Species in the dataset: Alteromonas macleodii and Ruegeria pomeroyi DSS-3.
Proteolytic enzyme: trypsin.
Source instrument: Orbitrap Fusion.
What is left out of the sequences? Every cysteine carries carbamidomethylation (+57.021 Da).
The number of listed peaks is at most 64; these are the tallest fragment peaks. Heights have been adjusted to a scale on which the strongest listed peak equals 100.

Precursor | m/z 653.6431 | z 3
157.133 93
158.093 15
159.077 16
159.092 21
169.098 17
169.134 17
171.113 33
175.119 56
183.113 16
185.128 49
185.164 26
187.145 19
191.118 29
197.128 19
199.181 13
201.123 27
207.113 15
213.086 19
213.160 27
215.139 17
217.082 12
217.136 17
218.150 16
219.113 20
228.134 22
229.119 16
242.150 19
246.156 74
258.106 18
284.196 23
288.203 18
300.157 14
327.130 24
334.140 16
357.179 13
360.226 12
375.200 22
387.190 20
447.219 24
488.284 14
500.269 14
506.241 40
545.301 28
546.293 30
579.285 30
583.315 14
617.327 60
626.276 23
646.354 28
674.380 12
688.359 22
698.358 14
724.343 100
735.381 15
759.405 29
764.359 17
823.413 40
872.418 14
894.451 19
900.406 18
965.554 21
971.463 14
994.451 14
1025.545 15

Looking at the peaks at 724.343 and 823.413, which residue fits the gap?
A difference of 99.070 is observed; it matches valine (V), residue mass 99.068.

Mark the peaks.
175.119 (y1+ +R) | 246.156 (y2+ +A) | 375.200 (y3+ +E) | 506.241 (y4+ +M) | 724.343 (y6+ +AF) | 823.413 (y7+ +V) | 894.451 (y8+ +A) | 215.139 (b2+ +IT) | 387.190 (b4+ +DG) | 500.269 (b5+ +L) | 994.451 (b9+) | 158.093 (y1-NH3+) | 197.128 (b2-H2O+) | 583.315 (b6-H2O+) | 187.145 (a2+) | 258.106 (internal-DAA)

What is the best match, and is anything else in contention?
ITDGLTDYDAAVAFMEAR (prob. 99%)
Likely interfering peptide: ALGDVTVLAAGASAAAAGEAAAK (3+), giving 185.128 (b2+) | 218.150 (y2+) | 242.150 (b3+) | 357.179 (b4+) | 360.226 (y4+) | 617.327 (y7+) | 688.359 (y8+)